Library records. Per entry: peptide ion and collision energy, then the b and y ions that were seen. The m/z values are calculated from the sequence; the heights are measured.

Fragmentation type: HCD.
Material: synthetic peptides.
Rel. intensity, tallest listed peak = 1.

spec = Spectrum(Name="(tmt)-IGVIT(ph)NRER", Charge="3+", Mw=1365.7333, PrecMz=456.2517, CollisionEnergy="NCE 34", mz_values=np.array([175.119, 230.635, 287.656, 304.162, 343.254, 400.276, 499.344, 532.297, 574.306, 612.428]), intensity_values=np.array([0.50, 0.04, 0.43, 0.11, 0.15, 0.55, 1.00, 0.03, 0.03, 0.10]), assignment=["y1", "y3++", "y4++", "y2", "b1", "b2", "b3", "b7++", "y4", "b4"])

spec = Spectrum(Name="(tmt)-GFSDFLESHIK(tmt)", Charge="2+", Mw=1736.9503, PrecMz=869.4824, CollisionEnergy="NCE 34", mz_values=np.array([287.192, 376.276, 434.260, 489.360, 521.292, 625.306, 626.419, 636.319, 681.848, 713.451, 726.390, 783.387, 842.493, 896.472, 955.577, 1025.514, 1102.646, 1112.546, 1217.673, 1249.605, 1304.705, 1362.689, 1451.773]), intensity_values=np.array([0.14, 0.98, 0.18, 0.58, 0.11, 0.08, 0.27, 1.00, 0.06, 0.53, 0.05, 0.29, 0.22, 0.24, 0.16, 0.49, 0.47, 0.32, 0.08, 0.39, 0.10, 0.23, 0.05]), assignment=["b1", "y1", "b2", "y2", "b3", "b9++", "y3", "b4", "b10++", "y4", "y10++", "b5", "y5", "b6", "y6", "b7", "y7", "b8", "y8", "b9", "y9", "b10", "y10"])

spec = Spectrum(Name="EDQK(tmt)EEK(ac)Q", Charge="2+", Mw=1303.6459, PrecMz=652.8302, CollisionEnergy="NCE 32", mz_values=np.array([147.076, 245.077, 317.182, 373.135, 430.222, 579.796, 730.393, 859.436, 932.525, 988.478, 1158.584]), intensity_values=np.array([1.00, 0.05, 1.00, 0.04, 0.05, 0.14, 0.29, 0.32, 0.14, 0.87, 0.22]), assignment=["y1", "b2", "y2", "b3", "b5++", "b7++", "b4", "b5", "y5", "b6", "b7"])

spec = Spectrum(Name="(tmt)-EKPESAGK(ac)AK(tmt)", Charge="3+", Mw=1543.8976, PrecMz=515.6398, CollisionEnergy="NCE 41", mz_values=np.array([309.213, 337.724, 376.276, 400.721, 447.313, 487.308, 584.361, 617.418, 674.440, 713.403, 745.477, 800.435, 832.509, 871.472, 928.494]), intensity_values=np.array([0.05, 0.01, 0.53, 0.02, 1.00, 0.65, 0.02, 0.13, 0.27, 0.06, 0.08, 0.04, 0.08, 0.02, 0.04]), assignment=["y3++", "y4++", "y1", "b5++", "y2", "b2", "b3", "y3", "y4", "b4", "y5", "b5", "y6", "b6", "b7"])

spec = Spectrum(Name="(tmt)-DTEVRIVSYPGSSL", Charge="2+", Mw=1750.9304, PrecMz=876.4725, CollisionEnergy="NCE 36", mz_values=np.array([132.102, 219.134, 306.166, 345.197, 363.187, 446.245, 460.240, 521.808, 565.324, 575.287, 623.304, 646.856, 674.356, 695.382, 723.893, 767.409, 810.925, 830.457, 943.541, 1042.609, 1078.589, 1129.641, 1177.658, 1292.705, 1306.700, 1407.748, 1446.779, 1533.811]), intensity_values=np.array([0.07, 0.18, 0.06, 0.39, 0.02, 0.09, 1.00, 0.11, 0.27, 0.40, 0.11, 0.32, 0.13, 0.15, 0.25, 0.29, 0.20, 0.06, 0.03, 0.06, 0.05, 0.09, 0.18, 0.18, 0.04, 0.20, 0.03, 0.01]), assignment=["y1", "y2", "y3", "b1", "y4", "b2", "y5", "b7++", "b8++", "b3", "y6", "b9++", "b4", "b10++", "b11++", "b12++", "b13++", "b5", "b6", "b7", "y10", "b8", "y11", "b9", "y12", "y13", "b11", "b12"])

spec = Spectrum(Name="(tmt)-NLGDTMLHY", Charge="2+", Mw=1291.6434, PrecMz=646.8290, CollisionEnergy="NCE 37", mz_values=np.array([182.081, 319.140, 344.213, 432.224, 457.297, 514.319, 556.292, 563.265, 629.346, 664.312, 730.393, 861.434, 974.518]), intensity_values=np.array([0.01, 0.47, 0.11, 0.03, 0.10, 0.06, 0.03, 0.01, 0.51, 0.02, 0.77, 1.00, 0.51]), assignment=["y1", "y2", "b1", "y3", "b2", "b3", "b8++", "y4", "b4", "y5", "b5", "b6", "b7"])

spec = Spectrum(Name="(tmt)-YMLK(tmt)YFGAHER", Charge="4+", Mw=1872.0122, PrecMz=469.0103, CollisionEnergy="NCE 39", mz_values=np.array([175.119, 221.114, 256.632, 285.143, 304.162, 358.677, 393.234, 441.220, 497.812, 512.258, 524.274, 569.279, 579.343, 618.838, 637.358, 652.878, 675.380, 681.388, 716.347, 716.907, 879.411]), intensity_values=np.array([0.17, 0.15, 0.03, 0.04, 0.11, 0.03, 0.19, 0.13, 1.00, 0.08, 0.25, 0.38, 0.22, 0.05, 0.06, 0.05, 0.02, 0.09, 0.12, 0.02, 0.04]), assignment=["y1", "y3++", "y4++", "y5++", "y2", "y6++", "b1", "y3", "b4++", "y4", "b2", "y5", "b5++", "y8++", "b3", "b6++", "y9++", "b7++", "y6", "b8++", "y7"])

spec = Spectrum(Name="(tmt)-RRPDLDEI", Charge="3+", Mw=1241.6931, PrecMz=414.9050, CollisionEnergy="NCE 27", mz_values=np.array([132.102, 261.145, 271.690, 377.730, 434.272, 489.255, 491.785, 556.307]), intensity_values=np.array([0.36, 0.01, 0.03, 0.57, 0.06, 0.01, 1.00, 0.90]), assignment=["y1", "y2", "b2++", "b4++", "b5++", "y4", "b6++", "b7++"])

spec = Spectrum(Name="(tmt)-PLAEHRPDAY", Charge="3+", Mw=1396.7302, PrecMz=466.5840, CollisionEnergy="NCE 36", mz_values=np.array([182.081, 253.118, 327.223, 379.683, 389.226, 440.307, 465.198, 467.277, 511.344, 573.317, 608.835, 621.299, 640.387, 758.358, 777.446, 887.401, 958.438, 1071.522]), intensity_values=np.array([0.23, 0.02, 0.04, 0.05, 0.03, 0.48, 0.03, 0.12, 0.39, 1.00, 0.05, 0.14, 0.31, 0.21, 0.04, 0.06, 0.05, 0.01]), assignment=["y1", "y2", "b1", "y6++", "b5++", "b2", "y4", "b6++", "b3", "b8++", "b9++", "y5", "b4", "y6", "b5", "y7", "y8", "y9"])

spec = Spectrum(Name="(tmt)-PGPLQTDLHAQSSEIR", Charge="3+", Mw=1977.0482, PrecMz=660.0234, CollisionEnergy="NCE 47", mz_values=np.array([175.119, 288.203, 327.223, 384.244, 417.246, 464.236, 481.297, 504.278, 591.310, 594.381, 594.832, 630.351, 719.368, 722.440, 790.405, 823.488, 927.464, 938.514, 1040.548, 1051.599, 1155.575]), intensity_values=np.array([0.56, 0.55, 0.02, 1.00, 0.02, 0.04, 0.06, 0.05, 0.12, 0.42, 0.02, 0.02, 0.16, 0.14, 0.39, 0.03, 0.09, 0.46, 0.03, 0.07, 0.02]), assignment=["y1", "y2", "b1", "b2", "y3", "y8++", "b3", "y4", "y5", "b4", "b9++", "b10++", "y6", "b5", "y7", "b6", "y8", "b7", "y9", "b8", "y10"])

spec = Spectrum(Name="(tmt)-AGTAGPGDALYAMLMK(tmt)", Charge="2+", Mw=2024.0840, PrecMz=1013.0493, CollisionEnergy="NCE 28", mz_values=np.array([301.207, 358.229, 376.276, 459.276, 507.316, 530.314, 587.335, 620.400, 748.396, 751.441, 822.478, 856.436, 862.949, 927.473, 985.541, 1040.557, 1098.625, 1169.662, 1203.621, 1274.658, 1405.698, 1438.764, 1495.785, 1518.782, 1566.822, 1649.823, 1667.870, 1724.891]), intensity_values=np.array([0.23, 0.08, 0.49, 0.27, 0.31, 0.49, 0.39, 0.19, 0.05, 0.19, 0.25, 1.00, 0.04, 0.12, 0.24, 0.20, 0.10, 0.63, 0.18, 0.14, 0.08, 0.20, 0.25, 0.12, 0.10, 0.09, 0.06, 0.05]), assignment=["b1", "b2", "y1", "b3", "y2", "b4", "b5", "y3", "y12++", "y4", "y5", "b8", "y15++", "b9", "y6", "b10", "y7", "y8", "b11", "b12", "b13", "y11", "y12", "b14", "y13", "b15", "y14", "y15"])

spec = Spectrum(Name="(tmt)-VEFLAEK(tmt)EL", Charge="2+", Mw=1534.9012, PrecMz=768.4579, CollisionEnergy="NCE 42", mz_values=np.array([329.239, 458.281, 604.342, 605.350, 618.402, 638.389, 702.911, 718.434, 747.445, 789.471, 818.482, 918.513, 931.566, 1078.635, 1207.677]), intensity_values=np.array([0.69, 1.00, 0.04, 0.60, 0.28, 0.05, 0.05, 0.39, 0.15, 0.26, 0.27, 0.19, 0.09, 0.09, 0.09]), assignment=["b1", "b2", "y8++", "b3", "y3", "b7++", "b8++", "b4", "y4", "b5", "y5", "b6", "y6", "y7", "y8"])

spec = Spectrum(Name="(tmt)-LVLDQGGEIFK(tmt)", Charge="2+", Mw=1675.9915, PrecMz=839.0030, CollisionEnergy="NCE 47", mz_values=np.array([343.254, 376.276, 442.323, 523.344, 555.407, 636.428, 670.434, 765.471, 798.492, 822.492, 855.514, 879.514, 912.535, 1007.572, 1041.578, 1122.599]), intensity_values=np.array([1.00, 0.28, 0.44, 0.20, 0.10, 0.06, 0.25, 0.01, 0.03, 0.02, 0.02, 0.03, 0.03, 0.02, 0.05, 0.01]), assignment=["b1", "y1", "b2", "y2", "b3", "y3", "b4", "y4", "b5", "y5", "b6", "y6", "b7", "y7", "b8", "y8"])